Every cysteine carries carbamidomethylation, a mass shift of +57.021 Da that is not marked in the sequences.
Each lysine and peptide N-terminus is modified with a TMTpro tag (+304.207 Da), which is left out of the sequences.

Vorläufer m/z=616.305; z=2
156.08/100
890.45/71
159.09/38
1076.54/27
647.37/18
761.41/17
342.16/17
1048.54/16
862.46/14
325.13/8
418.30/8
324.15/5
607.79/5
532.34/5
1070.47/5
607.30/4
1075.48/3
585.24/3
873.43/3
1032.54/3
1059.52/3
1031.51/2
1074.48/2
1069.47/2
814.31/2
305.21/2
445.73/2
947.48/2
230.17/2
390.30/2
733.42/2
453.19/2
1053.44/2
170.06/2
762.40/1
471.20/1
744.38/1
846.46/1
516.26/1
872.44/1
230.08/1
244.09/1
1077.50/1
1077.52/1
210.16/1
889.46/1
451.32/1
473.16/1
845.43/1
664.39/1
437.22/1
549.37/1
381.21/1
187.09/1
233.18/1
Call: LNDNEWH - 99%
Backbone bonds with an ion: 6 of 6
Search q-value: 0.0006
Peptide ends: one end was not made by the enzyme
Interpreted peaks:
156.08/100 y1
890.45/71 b5
159.09/38 immonium W
1076.54/27 b6
647.37/18 b3
761.41/17 b4
342.16/17 y2
1048.54/16 a6
862.46/14 a5
325.13/8 ?
418.30/8 b1
324.15/5 y2-H2O
607.79/5 prec-NH3²⁺
532.34/5 b2
1070.47/5 ?
607.30/4 prec-H2O²⁺
1075.48/3 ?
585.24/3 y4
873.43/3 b5-NH3
1032.54/3 ?
1059.52/3 b6-NH3
1031.51/2 ?
1074.48/2 ?
1069.47/2 ?
814.31/2 y6
305.21/2 whole tag
445.73/2 ?
947.48/2 ?
230.17/2 ?
390.30/2 a1
733.42/2 a4
453.19/2 y3-H2O
1053.44/2 ?
170.06/2 ?
762.40/1 ?
471.20/1 y3
744.38/1 b4-NH3
846.46/1 ?
516.26/1 ?
872.44/1 b5-H2O
230.08/1 internal ND
244.09/1 internal NE
1077.50/1 ?
1077.52/1 ?
210.16/1 ?
889.46/1 ?
451.32/1 ?
473.16/1 internal NDNE
845.43/1 ?
664.39/1 ?
437.22/1 ?
549.37/1 ?
381.21/1 ?
187.09/1 ?
233.18/1 ?

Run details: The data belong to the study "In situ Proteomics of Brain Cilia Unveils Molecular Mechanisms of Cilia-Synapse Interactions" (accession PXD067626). Organism(s): Mus musculus. Sample details: extract: streptavidin-enriched biotinylated proteins; fraction: fraction 2. Protease: trypsin. The data were collected using HCD fragmentation.